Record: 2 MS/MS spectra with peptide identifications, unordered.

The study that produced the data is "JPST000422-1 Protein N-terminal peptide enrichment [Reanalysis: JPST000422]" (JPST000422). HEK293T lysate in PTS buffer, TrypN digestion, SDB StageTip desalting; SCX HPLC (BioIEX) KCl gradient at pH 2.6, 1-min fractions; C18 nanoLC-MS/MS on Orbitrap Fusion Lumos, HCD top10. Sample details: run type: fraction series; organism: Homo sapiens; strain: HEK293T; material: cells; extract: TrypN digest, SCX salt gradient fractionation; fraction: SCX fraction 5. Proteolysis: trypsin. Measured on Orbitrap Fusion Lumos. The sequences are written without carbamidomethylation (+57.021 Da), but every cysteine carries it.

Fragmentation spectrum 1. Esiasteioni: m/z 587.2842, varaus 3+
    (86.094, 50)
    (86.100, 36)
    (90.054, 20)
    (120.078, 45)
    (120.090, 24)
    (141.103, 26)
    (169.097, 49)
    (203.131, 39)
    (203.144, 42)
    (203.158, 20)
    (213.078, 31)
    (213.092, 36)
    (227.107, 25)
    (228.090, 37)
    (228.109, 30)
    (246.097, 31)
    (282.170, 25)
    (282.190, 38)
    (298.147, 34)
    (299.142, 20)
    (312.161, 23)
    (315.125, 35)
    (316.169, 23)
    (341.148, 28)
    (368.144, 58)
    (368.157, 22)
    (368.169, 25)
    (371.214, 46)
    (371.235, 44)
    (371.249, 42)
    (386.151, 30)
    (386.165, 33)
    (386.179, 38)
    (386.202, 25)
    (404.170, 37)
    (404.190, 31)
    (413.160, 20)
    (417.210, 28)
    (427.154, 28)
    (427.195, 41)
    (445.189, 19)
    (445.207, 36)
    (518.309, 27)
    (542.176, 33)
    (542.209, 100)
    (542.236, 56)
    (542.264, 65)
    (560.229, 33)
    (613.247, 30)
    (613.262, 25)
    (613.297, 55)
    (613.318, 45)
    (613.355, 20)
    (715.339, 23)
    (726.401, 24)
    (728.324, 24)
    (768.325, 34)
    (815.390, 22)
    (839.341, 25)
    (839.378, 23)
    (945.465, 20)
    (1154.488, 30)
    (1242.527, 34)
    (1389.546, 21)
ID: SSASAPDVDDPEAFPALA
Conf.: 90%
Other possibilities: -
Matched peaks:
imm. L/I	86.09
y1	90.05
imm. F	120.08
y2	203.14
b3-H2O	228.09
internal PAL	282.19
internal PEA	298.15
internal PDV	312.16
b4-H2O	315.13
internal AFP	316.17
y4	371.24
b5-H2O	386.17
b5	404.17
internal PDVD	427.20
internal PEAF	445.21
y5	518.31
internal PDVDD	542.21
internal PEAFP	542.26
b8	715.34
b13	1242.53
b14	1389.55

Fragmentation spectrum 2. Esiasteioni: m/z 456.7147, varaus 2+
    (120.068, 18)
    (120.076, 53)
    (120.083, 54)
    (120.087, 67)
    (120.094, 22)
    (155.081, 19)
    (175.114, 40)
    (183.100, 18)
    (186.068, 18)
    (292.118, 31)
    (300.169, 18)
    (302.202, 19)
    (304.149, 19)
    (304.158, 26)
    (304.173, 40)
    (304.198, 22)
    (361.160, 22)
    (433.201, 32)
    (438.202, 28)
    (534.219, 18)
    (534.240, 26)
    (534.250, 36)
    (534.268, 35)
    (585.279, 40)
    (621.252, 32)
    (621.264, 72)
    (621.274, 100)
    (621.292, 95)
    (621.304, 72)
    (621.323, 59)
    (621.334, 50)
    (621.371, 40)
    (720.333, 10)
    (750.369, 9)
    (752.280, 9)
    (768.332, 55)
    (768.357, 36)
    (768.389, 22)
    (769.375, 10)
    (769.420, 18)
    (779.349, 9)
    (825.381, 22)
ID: SGFSTEER
Conf.: 99%
Other possibilities: -
Matched peaks:
imm. F	120.08
y1	175.11
b3	292.12
y2	304.16
b4-H2O	361.16
y3	433.20
y4	534.25
y5	621.29
y6-H2O	750.37
y6	768.36
y7	825.38